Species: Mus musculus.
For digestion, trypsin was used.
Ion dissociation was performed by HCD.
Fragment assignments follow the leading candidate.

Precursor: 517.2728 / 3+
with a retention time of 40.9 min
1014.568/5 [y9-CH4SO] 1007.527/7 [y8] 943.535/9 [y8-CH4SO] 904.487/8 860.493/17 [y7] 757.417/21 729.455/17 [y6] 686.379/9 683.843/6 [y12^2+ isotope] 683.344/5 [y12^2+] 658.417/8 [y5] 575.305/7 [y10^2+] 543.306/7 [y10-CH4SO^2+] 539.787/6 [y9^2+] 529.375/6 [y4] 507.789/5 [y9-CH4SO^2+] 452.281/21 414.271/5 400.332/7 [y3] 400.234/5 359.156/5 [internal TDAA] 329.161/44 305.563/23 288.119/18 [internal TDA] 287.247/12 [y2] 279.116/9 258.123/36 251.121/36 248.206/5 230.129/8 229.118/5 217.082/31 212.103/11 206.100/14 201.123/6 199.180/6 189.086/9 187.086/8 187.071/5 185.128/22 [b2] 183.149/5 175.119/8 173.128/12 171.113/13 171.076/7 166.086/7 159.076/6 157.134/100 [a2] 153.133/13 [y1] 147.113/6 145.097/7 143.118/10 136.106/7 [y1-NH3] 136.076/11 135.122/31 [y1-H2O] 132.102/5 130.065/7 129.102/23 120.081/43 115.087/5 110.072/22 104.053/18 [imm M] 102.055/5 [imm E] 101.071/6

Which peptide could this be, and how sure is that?
AITDAAM(+15.99)MAEELK(+6.02)K(+6.02) (prob. 0.98)

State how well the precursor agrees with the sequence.
The calculated m/z equals 517.2716; accordingly, the error equals +2.3 ppm.

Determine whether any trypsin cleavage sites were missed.
No.